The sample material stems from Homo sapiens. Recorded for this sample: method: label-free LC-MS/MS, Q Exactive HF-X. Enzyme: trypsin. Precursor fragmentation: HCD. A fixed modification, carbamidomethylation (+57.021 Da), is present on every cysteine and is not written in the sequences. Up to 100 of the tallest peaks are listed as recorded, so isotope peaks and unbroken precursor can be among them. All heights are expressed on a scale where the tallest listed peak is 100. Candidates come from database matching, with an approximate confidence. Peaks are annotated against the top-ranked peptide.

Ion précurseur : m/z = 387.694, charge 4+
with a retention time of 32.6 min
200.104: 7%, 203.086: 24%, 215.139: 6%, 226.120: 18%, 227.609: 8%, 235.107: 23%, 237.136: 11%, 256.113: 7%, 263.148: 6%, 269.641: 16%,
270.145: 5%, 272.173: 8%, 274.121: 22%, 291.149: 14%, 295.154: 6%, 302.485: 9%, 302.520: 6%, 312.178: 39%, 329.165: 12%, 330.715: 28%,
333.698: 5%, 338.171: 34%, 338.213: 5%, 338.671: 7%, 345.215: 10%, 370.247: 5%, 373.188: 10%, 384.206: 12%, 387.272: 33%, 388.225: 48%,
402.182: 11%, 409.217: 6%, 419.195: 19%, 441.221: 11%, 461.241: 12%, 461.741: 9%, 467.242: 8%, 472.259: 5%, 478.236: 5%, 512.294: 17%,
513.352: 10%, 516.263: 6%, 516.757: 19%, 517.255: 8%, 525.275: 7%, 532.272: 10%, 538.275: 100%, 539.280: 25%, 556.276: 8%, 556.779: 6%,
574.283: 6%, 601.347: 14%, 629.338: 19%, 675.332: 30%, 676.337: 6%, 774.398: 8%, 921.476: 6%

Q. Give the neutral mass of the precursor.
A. Take the m/z, subtract 1.00728, multiply what remains by 4, and you get 1546.747 Da.

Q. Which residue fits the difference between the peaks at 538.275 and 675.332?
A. Here the gap is 137.057, a match for histidine (H) with its residue mass of 137.059.

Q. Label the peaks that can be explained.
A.
| m/z | ion |
|---|---|
| 312.178 | y2 +HR |
| 441.221 | y3 +E |
| 538.275 | y4 +P |
| 269.641 | y4++ |
| 675.332 | y5 +H |
| 338.171 | y5++ |
| 774.398 | y6 +V |
| 921.476 | y7 +F |
| 461.241 | y7++ |
| 525.275 | y8++ +Q |
| 203.086 | b2 +MA |
| 274.121 | b3 +A |
| 402.182 | b4 +Q |
| 295.154 | y2-NH3 |
| 329.165 | y5-H2O++ |
| 516.263 | y8-H2O++ |
| 516.757 | y8-NH3++ |
| 256.113 | b3-H2O |
| 200.104 | internal AQ |
| 226.120 | internal QP |
| 237.136 | internal VH |
| 373.188 | internal PQF |
| 384.206 | internal FVH |
| 472.259 | internal PQFV |
| 270.145 | y4++ 13C |
| 338.671 | y5++ 13C |
| 461.741 | y7++ 13C |
| 517.255 | y8-NH3++ 13C |
| 539.280 | y4 13C |
| 676.337 | y5 13C |

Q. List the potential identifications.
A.
* MAAQPQFVHPEHR [99%]